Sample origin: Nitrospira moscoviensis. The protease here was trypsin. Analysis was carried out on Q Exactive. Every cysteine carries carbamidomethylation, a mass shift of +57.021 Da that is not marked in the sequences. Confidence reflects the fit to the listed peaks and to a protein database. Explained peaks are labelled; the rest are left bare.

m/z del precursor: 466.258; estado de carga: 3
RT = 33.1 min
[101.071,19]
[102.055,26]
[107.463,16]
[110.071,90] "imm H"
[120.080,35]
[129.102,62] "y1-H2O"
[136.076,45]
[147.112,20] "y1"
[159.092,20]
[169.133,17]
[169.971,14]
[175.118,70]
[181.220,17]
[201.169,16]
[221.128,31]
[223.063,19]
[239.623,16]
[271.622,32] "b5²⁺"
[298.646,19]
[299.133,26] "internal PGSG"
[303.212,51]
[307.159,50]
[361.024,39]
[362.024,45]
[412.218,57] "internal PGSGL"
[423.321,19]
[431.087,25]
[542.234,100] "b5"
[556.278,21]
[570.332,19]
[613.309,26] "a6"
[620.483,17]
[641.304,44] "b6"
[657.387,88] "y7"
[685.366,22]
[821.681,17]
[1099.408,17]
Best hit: SVHAM[Oxidation]VVPGSGLVK, 0.90
PTMs: oxidation on M5; Elemental formula: C61H105N17O18S; Intensity explained: 43%; Bond coverage: 4 of 13; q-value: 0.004; Organism: Nitrospira moscoviensis; Precursor neutral mass: 1395.752 Da; Order not fixed by the main ion series: S1-M5, P8-V13